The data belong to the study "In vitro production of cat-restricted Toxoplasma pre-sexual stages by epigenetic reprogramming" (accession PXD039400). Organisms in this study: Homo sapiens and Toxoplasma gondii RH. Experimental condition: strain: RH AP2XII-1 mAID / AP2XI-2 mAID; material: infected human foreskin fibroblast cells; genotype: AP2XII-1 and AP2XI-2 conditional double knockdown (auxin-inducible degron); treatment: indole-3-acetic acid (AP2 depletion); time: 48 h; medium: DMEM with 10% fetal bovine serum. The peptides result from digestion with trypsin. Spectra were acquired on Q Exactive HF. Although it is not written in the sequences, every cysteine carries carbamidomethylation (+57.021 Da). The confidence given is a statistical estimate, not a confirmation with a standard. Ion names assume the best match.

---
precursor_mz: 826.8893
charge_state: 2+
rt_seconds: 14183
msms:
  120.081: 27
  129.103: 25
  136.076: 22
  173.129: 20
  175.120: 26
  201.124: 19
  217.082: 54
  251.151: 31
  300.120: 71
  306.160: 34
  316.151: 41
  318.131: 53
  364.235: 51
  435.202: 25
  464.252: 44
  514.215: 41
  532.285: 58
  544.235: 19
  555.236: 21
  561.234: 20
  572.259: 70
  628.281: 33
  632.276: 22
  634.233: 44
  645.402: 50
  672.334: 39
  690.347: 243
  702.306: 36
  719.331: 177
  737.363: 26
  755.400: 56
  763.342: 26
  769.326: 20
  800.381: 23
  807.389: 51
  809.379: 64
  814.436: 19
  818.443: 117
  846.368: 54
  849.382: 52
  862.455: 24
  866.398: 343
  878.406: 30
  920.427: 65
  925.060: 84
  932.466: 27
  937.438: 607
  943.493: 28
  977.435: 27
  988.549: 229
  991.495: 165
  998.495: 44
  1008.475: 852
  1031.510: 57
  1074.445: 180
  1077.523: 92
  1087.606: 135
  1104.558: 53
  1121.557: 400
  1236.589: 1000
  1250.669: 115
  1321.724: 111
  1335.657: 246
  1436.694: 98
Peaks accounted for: 175.120 (y1 +R); 306.160 (y2 +M); 435.202 (y3 +E); 572.259 (y4 +H); 719.331 (y5 +F); 866.398 (y6 +F); 937.438 (y7 +A); 1008.475 (y8 +A); 1121.557 (y9 +L); 1236.589 (y10 +D); 1335.657 (y11 +V); 1436.694 (y12 +T); 217.082 (b2 +SE); 318.131 (b3 +T); 555.236 (y4-17); 702.306 (y5-17); 849.382 (y6-17); 300.120 (b3-18); 514.215 (b5-18); 173.129 (internal-TV-28); 201.124 (internal-TV); 316.151 (internal-TVD); 120.081 (F immonium)
Shortlist:
1) SETVDLAAFFHEMR (prob. 0.99)
Monoisotopic mass: 1651.7664 Da; Backbone bonds with an ion: 12 of 13; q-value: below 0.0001; Precursor neutral mass: 1651.764 Da; Residues the ladder does not order: S1-E2
Apparently also in the isolation window: LHLPALGCELTTMSQEQAAYVGIKPEGPYK, 4+, precursor 826.17. Ions: 251.151 (b2); 364.235 (b3); 464.252 (y4); 690.347 (y6); 818.443 (y7); 988.549 (y9); 1321.724 (y12)